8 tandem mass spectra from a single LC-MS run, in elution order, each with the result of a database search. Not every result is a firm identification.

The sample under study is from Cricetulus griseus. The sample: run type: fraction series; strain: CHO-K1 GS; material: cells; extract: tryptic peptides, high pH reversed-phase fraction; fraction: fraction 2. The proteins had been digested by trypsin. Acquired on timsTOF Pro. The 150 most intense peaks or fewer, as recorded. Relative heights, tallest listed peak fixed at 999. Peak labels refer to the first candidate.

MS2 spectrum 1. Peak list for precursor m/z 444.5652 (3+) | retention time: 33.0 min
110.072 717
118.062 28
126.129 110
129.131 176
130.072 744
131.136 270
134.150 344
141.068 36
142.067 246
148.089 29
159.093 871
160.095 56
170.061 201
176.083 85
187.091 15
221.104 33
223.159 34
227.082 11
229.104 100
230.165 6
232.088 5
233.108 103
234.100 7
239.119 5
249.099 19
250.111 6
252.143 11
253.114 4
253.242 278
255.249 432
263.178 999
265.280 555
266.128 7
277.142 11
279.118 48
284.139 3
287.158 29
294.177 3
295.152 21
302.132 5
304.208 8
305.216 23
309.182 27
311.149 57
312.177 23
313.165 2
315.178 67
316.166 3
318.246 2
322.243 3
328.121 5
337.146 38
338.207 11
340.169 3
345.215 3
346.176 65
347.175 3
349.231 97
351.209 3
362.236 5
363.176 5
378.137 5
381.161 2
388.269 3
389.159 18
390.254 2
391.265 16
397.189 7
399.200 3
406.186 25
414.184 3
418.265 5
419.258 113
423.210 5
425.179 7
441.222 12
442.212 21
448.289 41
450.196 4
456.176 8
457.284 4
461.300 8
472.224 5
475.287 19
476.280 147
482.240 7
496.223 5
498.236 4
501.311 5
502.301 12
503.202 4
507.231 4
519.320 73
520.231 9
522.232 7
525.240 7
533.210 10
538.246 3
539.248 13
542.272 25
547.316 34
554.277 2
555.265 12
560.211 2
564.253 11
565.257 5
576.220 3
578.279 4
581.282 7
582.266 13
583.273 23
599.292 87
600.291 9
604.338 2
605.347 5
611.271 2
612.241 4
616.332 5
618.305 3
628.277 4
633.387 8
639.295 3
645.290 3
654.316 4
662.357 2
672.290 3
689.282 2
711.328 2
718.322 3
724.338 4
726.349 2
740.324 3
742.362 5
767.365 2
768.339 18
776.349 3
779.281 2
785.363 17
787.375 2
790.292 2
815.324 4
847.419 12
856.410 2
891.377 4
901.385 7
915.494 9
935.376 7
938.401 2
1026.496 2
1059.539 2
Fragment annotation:
312.177 y_2
441.222 y_3
542.272 y_4
599.292 y_5
785.363 y_6
856.410 y_7
419.258 b_1
476.280 b_2
547.316 b_3
295.152 y_2-NH3
423.210 y_3-H2O
525.240 y_4-NH3
581.282 y_5-H2O
582.266 y_5-NH3
767.365 y_6-H2O
768.339 y_6-NH3
391.265 a_1
448.289 a_2
519.320 a_3
425.179 GTEH internal
110.072 immonium H
159.093 immonium W
305.216 whole tag
126.129 reporter ion
129.131 reporter ion
131.136 reporter ion
134.150 reporter ion
160.095 immonium W isotope
600.291 y_5 isotope
Possible sequences:
  [TMTpro]-NGAWGTEHR - 90%
From protein: Galectin-1 (LGALS1, P48538); Peptide ends: one end was not made by the enzyme

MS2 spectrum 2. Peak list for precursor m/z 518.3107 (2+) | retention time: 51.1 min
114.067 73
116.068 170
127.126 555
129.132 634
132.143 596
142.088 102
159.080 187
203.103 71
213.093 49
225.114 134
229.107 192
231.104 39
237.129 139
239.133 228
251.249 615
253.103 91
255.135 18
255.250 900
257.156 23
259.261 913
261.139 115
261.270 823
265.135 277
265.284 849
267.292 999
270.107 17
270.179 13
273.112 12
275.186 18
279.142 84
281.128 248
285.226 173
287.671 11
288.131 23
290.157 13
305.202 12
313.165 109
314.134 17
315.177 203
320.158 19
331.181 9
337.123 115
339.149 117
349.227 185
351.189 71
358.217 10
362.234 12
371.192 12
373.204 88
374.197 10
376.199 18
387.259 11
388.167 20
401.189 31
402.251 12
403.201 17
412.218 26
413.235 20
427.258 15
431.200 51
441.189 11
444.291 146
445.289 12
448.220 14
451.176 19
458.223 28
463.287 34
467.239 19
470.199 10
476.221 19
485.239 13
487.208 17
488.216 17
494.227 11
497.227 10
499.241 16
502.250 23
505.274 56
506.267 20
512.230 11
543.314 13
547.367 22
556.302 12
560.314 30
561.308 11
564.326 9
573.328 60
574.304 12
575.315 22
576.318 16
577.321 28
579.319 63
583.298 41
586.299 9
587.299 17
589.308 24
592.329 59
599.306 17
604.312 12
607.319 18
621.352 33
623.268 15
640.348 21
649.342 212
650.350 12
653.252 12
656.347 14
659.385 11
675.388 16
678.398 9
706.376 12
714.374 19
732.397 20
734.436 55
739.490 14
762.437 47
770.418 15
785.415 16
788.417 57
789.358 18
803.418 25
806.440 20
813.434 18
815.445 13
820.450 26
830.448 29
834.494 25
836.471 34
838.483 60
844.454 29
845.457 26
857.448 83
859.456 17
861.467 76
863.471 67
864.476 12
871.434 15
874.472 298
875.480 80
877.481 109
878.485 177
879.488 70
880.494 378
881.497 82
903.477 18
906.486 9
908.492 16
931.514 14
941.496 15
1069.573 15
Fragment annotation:
444.291 y_4
573.328 y_5
362.234 b_1
463.287 b_2
592.329 b_3
649.342 b_4
762.437 b_5
257.156 y_2-NH3
427.258 y_4-NH3
556.302 y_5-NH3
564.326 a_3
621.352 a_4
734.436 a_5
127.126 reporter ion
129.132 reporter ion
132.143 reporter ion
650.350 b_4 isotope
Possible sequences:
  [TMTpro]-GTEGLVR - 30%
  none of these - 70%

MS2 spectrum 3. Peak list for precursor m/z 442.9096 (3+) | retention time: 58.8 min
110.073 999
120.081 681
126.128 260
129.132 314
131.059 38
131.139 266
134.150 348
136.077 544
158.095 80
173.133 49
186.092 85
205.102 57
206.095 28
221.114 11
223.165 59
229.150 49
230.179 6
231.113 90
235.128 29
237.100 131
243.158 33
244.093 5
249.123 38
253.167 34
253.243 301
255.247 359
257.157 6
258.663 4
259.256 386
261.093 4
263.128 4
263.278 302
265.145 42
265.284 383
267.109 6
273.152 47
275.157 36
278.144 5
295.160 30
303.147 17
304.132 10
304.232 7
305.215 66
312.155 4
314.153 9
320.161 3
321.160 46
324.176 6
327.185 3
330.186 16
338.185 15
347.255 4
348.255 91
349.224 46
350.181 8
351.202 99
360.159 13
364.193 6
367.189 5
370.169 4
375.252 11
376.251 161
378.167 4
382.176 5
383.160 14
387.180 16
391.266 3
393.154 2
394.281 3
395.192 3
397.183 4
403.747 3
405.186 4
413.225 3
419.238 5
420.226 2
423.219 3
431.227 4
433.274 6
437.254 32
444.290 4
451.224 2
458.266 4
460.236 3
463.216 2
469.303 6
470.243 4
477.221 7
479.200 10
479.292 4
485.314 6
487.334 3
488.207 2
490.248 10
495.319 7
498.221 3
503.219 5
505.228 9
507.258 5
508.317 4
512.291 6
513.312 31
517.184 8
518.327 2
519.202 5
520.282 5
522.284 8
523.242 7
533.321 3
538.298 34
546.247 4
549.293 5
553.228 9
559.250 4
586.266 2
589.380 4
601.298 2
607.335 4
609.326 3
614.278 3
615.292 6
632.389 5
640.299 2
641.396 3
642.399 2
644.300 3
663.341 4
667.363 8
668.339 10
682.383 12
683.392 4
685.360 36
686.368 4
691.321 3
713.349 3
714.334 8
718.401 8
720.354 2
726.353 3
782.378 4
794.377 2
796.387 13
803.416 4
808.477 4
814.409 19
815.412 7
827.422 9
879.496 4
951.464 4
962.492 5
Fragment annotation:
338.185 y_2
437.254 y_3
538.298 y_4
685.360 y_5
814.409 y_6
951.464 y_7
376.251 b_1
513.312 b_2
257.157 b_2++
158.095 y_1-NH3
321.160 y_2-NH3
419.238 y_3-H2O
420.226 y_3-NH3
520.282 y_4-H2O
667.363 y_5-H2O
668.339 y_5-NH3
796.387 y_6-H2O
348.255 a_1
485.314 a_2
231.113 FT-H2O internal
249.123 FT internal
267.109 HE internal
378.167 EFT internal
110.073 immonium H
120.081 immonium F
136.077 immonium Y
305.215 whole tag
126.128 reporter ion
129.132 reporter ion
131.139 reporter ion
134.150 reporter ion
686.368 y_5 isotope
815.412 y_6 isotope
Possible sequences:
  [TMTpro]-AHEFTVYR - 80%
  none of these - 20%

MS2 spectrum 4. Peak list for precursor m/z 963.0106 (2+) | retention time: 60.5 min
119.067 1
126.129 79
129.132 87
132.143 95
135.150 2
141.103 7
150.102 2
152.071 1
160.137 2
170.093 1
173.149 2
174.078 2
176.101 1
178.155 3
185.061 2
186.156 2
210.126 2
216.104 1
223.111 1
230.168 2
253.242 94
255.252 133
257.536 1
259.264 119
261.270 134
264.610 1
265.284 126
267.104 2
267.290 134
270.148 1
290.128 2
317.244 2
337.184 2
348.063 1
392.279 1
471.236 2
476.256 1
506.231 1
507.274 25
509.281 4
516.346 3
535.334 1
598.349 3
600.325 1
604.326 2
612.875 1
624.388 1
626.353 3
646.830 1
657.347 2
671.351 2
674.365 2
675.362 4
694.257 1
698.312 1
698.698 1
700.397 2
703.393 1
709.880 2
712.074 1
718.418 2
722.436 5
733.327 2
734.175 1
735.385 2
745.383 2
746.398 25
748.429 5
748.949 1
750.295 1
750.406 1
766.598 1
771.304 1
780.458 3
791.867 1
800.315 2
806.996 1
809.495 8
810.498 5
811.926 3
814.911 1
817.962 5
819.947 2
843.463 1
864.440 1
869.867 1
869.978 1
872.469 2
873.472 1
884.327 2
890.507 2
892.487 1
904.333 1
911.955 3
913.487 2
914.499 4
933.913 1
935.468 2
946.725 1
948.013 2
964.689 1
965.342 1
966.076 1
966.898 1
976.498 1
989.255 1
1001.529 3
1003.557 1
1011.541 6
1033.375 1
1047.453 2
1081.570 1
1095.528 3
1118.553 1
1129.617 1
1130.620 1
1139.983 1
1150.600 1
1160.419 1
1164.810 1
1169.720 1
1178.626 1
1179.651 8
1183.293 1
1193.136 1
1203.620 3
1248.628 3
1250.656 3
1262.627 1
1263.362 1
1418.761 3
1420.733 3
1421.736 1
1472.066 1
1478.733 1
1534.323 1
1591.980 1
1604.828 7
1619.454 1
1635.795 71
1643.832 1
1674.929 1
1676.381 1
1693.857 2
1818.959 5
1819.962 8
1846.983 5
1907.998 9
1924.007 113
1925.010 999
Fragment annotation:
722.436 y_4
1011.541 y_7
1250.656 y_10
1418.761 y_12
709.880 y_12++
507.274 b_2
604.326 b_3
675.362 b_4
746.398 b_5
843.463 b_6
914.499 b_7
1001.529 b_8
1819.962 b_13
657.347 b_4-H2O
1925.010 precursor
126.129 reporter ion
129.132 reporter ion
132.143 reporter ion
135.150 reporter ion
Possible sequences:
  [TMTpro]-SDPAAPASDSK[TMTpro]PSS - 60%
  none of these - 40%

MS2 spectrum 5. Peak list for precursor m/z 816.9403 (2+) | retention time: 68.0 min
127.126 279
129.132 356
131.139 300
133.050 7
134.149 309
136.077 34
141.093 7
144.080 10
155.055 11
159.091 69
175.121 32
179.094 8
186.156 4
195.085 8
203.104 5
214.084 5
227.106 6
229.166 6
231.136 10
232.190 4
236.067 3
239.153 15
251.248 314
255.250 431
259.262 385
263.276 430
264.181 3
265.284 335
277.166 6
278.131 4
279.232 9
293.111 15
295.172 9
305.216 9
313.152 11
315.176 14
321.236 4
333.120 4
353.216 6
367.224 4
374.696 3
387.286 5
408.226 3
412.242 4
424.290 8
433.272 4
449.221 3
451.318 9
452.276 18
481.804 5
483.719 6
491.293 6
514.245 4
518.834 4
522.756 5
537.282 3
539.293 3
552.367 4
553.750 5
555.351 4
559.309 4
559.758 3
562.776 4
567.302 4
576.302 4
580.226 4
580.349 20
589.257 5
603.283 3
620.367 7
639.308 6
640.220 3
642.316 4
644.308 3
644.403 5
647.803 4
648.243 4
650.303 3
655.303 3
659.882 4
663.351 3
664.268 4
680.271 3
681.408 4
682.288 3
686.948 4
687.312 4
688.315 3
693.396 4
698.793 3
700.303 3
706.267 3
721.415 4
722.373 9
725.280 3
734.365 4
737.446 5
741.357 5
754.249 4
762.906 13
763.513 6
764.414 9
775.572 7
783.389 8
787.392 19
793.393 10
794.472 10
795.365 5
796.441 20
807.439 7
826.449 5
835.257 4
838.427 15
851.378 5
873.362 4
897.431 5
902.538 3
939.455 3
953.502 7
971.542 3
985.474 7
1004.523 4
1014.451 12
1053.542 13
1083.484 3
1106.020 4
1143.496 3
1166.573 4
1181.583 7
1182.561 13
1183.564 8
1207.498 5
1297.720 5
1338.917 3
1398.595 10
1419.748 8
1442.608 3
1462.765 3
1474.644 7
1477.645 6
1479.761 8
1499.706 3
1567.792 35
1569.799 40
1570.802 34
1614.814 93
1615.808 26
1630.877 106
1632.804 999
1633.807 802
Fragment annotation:
451.318 y_1
681.408 y_3
1053.542 y_6
1181.583 y_7
452.276 b_1
580.349 b_2
838.427 b_4
1182.561 b_7
424.290 a_1
305.216 whole tag
127.126 reporter ion
129.132 reporter ion
131.139 reporter ion
134.149 reporter ion
1183.564 b_7 isotope
Possible sequences:
  [TMTpro]-FQEENTEK[TMTpro] - 70%
  none of these - 30%

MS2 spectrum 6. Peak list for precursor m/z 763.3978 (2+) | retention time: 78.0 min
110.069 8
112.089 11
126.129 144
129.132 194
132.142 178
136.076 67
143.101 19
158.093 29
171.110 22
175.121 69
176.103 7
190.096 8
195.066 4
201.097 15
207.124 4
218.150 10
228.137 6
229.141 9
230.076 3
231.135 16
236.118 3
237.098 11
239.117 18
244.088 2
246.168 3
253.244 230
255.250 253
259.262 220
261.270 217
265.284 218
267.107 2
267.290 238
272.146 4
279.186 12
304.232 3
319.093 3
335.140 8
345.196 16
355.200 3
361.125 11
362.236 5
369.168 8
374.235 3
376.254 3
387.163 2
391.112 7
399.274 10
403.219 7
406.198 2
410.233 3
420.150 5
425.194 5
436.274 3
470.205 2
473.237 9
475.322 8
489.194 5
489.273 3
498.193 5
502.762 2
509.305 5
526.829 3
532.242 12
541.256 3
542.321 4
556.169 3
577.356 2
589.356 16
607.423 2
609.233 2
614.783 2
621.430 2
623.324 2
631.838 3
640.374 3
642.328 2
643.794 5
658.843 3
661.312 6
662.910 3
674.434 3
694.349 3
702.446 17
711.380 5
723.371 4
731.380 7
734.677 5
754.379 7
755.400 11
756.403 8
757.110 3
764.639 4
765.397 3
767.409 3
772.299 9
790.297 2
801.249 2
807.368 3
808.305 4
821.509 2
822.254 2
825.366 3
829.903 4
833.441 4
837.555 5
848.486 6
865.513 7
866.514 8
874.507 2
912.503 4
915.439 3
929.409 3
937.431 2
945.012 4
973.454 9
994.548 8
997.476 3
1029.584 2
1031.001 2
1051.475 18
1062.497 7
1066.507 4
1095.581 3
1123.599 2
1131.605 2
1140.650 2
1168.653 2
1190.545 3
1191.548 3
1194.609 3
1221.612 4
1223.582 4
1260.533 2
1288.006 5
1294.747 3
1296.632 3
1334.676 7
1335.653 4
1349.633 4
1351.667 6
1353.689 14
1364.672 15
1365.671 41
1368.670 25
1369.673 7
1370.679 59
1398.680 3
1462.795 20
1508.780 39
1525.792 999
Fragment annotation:
175.121 y_1
532.242 y_4
937.431 y_7
1051.475 y_8
362.236 b_1
475.322 b_2
589.356 b_3
702.446 b_4
865.513 b_5
994.548 b_6
1351.667 b_9
158.093 y_1-NH3
387.163 y_3-NH3
848.486 b_5-NH3
754.379 precursor-H2O++
1525.792 precursor
136.076 immonium Y
126.129 reporter ion
129.132 reporter ion
132.142 reporter ion
866.514 b_5 isotope
Possible sequences:
  [TMTpro]-GLNIYEQNDR - 85%
  none of these - 15%
From protein: Moesin (Msn, A0A8C2N5H4); Peptide ends: one end was not made by the enzyme

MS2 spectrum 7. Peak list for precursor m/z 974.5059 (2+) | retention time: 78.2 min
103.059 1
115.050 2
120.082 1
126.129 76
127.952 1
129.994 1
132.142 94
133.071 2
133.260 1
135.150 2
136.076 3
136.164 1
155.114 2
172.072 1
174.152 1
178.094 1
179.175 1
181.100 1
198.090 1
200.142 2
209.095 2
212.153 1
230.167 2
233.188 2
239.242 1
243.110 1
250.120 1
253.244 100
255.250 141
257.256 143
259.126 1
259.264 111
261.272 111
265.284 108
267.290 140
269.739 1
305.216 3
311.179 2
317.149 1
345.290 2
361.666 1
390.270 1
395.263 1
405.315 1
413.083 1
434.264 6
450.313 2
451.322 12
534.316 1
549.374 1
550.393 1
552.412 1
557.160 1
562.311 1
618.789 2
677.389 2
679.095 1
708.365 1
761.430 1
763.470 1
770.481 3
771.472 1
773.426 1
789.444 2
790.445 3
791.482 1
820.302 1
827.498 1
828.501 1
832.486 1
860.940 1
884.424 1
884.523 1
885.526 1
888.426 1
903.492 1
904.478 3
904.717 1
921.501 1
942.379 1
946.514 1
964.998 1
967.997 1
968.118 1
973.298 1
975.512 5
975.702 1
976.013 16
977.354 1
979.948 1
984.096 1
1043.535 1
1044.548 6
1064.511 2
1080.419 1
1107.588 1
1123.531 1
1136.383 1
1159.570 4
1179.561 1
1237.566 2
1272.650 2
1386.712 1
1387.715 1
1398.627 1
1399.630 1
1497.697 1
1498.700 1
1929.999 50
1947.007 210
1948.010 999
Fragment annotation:
451.322 y_1
550.393 y_2
770.481 y_4
827.498 y_5
884.523 y_6
1044.548 y_7
1159.570 y_8
1272.650 y_9
1386.712 y_10
434.264 b_1
562.311 b_2
789.444 b_4
904.478 b_5
1064.511 b_6
1398.627 b_10
1497.697 b_11
534.316 a_2
1948.010 precursor
136.076 immonium Y
305.216 whole tag
126.129 reporter ion
132.142 reporter ion
135.150 reporter ion
828.501 y_5 isotope
885.526 y_6 isotope
1387.715 y_10 isotope
1399.630 b_10 isotope
1498.700 b_11 isotope
Possible sequences:
  [TMTpro]-EQNIDC[Carbamidomethyl]GGGYVK[TMTpro] - 60%
  none of these - 40%

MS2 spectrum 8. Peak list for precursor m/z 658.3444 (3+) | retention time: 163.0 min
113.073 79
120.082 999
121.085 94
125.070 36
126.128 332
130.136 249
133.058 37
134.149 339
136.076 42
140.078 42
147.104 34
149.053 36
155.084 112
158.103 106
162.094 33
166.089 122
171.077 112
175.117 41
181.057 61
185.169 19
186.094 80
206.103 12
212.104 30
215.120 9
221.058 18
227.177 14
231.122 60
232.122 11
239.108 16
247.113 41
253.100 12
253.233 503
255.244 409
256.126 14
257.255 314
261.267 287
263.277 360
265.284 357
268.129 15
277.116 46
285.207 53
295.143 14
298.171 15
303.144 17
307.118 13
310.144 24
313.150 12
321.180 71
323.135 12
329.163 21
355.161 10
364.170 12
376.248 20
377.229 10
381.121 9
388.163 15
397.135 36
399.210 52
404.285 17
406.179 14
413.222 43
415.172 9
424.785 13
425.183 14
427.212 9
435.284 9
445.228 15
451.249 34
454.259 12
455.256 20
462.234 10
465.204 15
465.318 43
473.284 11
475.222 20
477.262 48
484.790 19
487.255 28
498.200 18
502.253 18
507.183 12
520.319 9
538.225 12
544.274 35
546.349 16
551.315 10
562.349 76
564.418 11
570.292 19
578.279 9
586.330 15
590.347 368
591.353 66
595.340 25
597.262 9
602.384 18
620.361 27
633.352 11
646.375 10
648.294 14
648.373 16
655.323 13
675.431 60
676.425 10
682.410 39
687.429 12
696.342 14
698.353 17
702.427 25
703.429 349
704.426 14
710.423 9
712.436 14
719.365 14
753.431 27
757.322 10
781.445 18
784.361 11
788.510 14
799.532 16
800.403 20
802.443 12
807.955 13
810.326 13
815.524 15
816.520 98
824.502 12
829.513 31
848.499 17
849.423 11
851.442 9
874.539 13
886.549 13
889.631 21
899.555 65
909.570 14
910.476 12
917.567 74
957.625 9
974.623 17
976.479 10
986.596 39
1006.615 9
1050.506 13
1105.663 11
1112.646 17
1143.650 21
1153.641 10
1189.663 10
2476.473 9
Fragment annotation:
166.089 y_1
784.361 y_7
477.262 b_2
590.347 b_3
703.429 b_4
816.520 b_5
917.567 b_6
1189.663 b_9
277.116 y_2-H2O
899.555 b_6-H2O
986.596 b_7-H2O
562.349 a_3
212.104 GPG internal
313.150 GPGT internal
120.082 immonium F
126.128 reporter ion
130.136 reporter ion
134.149 reporter ion
121.085 immonium F isotope
591.353 b_3 isotope
704.426 b_4 isotope
Possible sequences:
  [TMTpro]-DGLILTSQGPGTSFEF - 70%
  none of these - 30%